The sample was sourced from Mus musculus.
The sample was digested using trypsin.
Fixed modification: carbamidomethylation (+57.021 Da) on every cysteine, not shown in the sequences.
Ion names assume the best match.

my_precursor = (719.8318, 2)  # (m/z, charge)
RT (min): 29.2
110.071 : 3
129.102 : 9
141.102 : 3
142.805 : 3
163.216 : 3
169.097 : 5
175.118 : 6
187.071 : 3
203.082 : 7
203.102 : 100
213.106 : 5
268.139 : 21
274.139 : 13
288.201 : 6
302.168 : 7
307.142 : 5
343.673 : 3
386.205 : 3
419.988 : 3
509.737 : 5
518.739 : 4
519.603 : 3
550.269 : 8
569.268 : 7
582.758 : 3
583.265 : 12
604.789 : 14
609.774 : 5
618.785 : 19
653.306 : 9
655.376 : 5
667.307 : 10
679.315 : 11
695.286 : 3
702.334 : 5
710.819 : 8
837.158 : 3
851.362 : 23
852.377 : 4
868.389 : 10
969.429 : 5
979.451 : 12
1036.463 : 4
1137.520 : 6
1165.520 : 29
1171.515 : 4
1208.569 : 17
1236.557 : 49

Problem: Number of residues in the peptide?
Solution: Residues: 14.

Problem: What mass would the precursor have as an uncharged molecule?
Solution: The neutral mass is 1437.649 Da, from (m/z − 1.00728) × 2.

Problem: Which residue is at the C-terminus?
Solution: S, serine.

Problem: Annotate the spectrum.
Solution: 203.102 = y(2); 274.139 = y(3); 1171.515 = y(12); 268.139 = b(2); 550.269 = b(5); 679.315 = b(6); 851.362 = b(8); 979.451 = b(9); 1036.463 = b(10); 518.739 = b(10)++; 1165.520 = b(11); 583.265 = b(11)++; 1236.557 = b(12); 618.785 = b(12)++; 667.307 = b(13)++; 509.737 = b(10)-H2O++; 609.774 = b(12)-H2O++; 1137.520 = a(11); 710.819 = precursor-H2O++; 141.102 = internal AP-CO; 169.097 = internal AP; 187.071 = internal EG

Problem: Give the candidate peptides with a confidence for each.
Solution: [Gln->pyro-Glu]-QRPGQEGDKGEAPS
Est. probability: 99%

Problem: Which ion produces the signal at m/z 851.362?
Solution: At m/z 851.362: b(8), corresponding to the first 8 residues (QRPGQEGD), charge 1+.

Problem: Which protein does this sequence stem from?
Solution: Protoheme IX farnesyltransferase, mitochondrial (Cox10, Q8CFY5), residues 430 to 443.